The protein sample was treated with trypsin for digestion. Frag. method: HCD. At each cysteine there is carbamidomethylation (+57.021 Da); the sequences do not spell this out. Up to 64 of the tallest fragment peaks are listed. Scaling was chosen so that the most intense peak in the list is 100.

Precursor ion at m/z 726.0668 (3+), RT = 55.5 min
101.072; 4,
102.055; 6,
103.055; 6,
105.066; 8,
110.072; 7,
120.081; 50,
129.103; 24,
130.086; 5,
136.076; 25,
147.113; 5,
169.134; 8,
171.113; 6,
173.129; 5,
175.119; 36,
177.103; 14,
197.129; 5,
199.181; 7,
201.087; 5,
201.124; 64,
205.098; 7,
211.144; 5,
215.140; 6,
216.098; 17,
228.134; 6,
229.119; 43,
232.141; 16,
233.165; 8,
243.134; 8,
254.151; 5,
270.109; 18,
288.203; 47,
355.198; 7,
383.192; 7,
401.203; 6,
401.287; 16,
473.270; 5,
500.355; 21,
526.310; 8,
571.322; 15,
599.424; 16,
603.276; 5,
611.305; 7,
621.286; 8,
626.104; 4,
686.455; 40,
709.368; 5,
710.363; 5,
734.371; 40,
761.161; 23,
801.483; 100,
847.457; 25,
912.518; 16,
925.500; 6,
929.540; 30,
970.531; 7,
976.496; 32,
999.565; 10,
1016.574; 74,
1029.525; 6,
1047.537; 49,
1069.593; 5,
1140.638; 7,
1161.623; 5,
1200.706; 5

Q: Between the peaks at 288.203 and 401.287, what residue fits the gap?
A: The peaks are 113.084 apart, matching leucine or isoleucine (L/I) with residue mass 113.084.

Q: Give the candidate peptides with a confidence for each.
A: KFESEILEAISQN[Deamidated]SVVIIR
Probability: 0.99

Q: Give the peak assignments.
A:
m/z 101.072: imm(Q)
m/z 102.055: imm(E)
m/z 120.081: imm(F)
m/z 173.129: int(IS-CO)
m/z 175.119: y1
m/z 201.087: int(EA)
m/z 201.124: int(IS)
m/z 215.140: int(EI-CO)
m/z 216.098: int(SQ)
m/z 243.134: int(EI)
m/z 288.203: y2
m/z 401.203: int(EAIS)
m/z 401.287: y3
m/z 500.355: y4
m/z 599.424: y5
m/z 603.276: b5-H2O
m/z 621.286: b5
m/z 686.455: y6
m/z 734.371: b6
m/z 801.483: y7
m/z 847.457: b7
m/z 912.518: y8-NH3
m/z 929.540: y8
m/z 976.496: b8
m/z 1016.574: y9
m/z 1029.525: b9-H2O
m/z 1047.537: b9
m/z 1200.706: y11

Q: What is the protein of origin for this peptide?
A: ATP-dependent RNA helicase A (DHX9, Q08211, Homo sapiens), residues 392 to 410.